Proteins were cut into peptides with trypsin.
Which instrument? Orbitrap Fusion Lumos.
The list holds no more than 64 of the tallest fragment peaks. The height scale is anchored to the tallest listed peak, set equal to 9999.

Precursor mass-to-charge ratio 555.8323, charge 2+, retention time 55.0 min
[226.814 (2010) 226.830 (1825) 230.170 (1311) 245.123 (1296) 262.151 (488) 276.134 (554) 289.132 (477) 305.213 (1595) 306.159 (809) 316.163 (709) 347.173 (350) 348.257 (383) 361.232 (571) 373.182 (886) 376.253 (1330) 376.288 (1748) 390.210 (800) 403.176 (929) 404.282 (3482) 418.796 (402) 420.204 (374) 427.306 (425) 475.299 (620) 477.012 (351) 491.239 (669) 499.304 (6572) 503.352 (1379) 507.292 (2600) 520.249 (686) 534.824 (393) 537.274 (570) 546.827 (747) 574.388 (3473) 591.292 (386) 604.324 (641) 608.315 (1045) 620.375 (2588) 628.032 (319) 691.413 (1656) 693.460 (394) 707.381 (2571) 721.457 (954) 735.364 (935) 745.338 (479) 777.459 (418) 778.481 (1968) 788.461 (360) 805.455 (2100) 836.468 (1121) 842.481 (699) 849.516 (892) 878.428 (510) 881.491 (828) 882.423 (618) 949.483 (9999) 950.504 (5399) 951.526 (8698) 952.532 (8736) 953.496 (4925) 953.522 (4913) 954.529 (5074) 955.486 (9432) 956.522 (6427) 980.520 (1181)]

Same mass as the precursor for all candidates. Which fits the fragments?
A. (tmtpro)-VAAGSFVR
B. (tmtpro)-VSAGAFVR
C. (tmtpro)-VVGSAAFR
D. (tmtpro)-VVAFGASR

(tmtpro)-VVAFGASR, candidate D. The matched b and y ions number 2 for A, 2 for B, 4 for C and 11 for D.

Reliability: near certain, 99%
Annotated peaks: 404.282 b1, 574.388 b3, 707.381 y7, 778.481 b5, 376.288 a1, 305.213 intact tag, 503.352 b2, 245.123 y2-NH3, 608.315 y6, 721.457 b4, 849.516 b6, 373.182 y4-NH3, 390.210 y4, 546.827 parent-H2O++, 316.163 y3-NH3, 520.249 y5-NH3, 537.274 y5, 262.151 y2, 693.460 a4, 591.292 y6-NH3
Probably co-isolated: (tmtpro)-AMLANMR (2+), giving 306.159 y2, 420.204 y3, 491.239 y4, 507.292 b2, 604.324 y5, 620.375 b3, 691.413 b4, 735.364 y6, 805.455 b5